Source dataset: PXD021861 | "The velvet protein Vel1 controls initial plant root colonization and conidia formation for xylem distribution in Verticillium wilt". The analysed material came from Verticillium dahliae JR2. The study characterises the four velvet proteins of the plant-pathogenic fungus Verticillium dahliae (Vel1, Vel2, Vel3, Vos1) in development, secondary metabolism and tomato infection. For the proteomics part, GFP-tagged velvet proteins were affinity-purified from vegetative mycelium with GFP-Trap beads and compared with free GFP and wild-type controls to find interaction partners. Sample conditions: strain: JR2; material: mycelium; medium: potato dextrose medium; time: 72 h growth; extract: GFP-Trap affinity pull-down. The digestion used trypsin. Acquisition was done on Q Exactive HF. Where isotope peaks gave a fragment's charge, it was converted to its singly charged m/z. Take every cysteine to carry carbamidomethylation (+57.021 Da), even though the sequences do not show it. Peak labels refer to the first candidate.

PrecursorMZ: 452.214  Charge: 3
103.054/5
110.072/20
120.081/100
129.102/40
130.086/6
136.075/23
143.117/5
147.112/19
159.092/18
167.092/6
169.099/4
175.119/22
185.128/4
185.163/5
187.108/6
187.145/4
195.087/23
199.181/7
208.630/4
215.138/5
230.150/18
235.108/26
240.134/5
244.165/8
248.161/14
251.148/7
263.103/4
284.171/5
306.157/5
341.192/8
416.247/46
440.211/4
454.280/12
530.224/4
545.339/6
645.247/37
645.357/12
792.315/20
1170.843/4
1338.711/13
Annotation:
ion	m/z
y1 +K	147.112
y2 +T	248.161
y4 +PA	416.247
y4++	208.630
b4	530.224
b5 +D	645.247
b6 +F	792.315
y1-H2O	129.102
y1-NH3	130.086
y2-H2O	230.150
PA internal	169.099
DF-CO internal	235.108
DF internal	263.103
F immonium	120.081
First choice: DREEDFFPATK - confident
Mods: none
Calculated mass: 1353.6201 Da
Backbone bonds with an ion: 6 of 10
Observed mass: 1353.620 Da
Order not fixed by the main ion series: D1-E4, P8-A9